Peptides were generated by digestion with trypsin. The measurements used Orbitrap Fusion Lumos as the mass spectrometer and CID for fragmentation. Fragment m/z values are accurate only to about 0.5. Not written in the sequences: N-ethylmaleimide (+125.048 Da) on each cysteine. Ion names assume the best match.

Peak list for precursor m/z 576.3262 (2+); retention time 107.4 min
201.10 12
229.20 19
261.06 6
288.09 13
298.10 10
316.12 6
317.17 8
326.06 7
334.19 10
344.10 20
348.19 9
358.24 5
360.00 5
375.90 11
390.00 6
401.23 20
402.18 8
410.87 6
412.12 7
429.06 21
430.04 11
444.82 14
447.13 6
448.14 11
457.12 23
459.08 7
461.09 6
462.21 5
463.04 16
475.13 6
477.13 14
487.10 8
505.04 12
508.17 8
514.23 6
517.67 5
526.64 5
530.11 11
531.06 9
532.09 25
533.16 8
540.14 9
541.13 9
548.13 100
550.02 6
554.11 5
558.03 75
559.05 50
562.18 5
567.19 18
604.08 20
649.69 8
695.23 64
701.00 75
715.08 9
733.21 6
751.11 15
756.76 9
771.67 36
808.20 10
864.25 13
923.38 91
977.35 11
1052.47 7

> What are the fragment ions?
* 288.09 = y2 +LR
* 401.23 = y3 +I
* 548.13 = y4 +F
* 695.23 = y5 +F
* 348.19 = y5^2+
* 923.38 = y7 +LD
* 457.12 = b4
* 604.08 = b5 +F
* 751.11 = b6 +F
* 864.25 = b7 +I
* 977.35 = b8 +L
* 733.21 = b6-H2O
* 201.10 = a2
* 567.19 = parent-H2O^2+

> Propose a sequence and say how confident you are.
#1 LDLDFFILR (strong, 95%)

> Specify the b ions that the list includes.
b4, b5, b6, b7 and b8.

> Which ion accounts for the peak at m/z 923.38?
Ion: y7. m/z: 923.38. Corresponds to the last 7 residues (LDFFILR), charge 1+.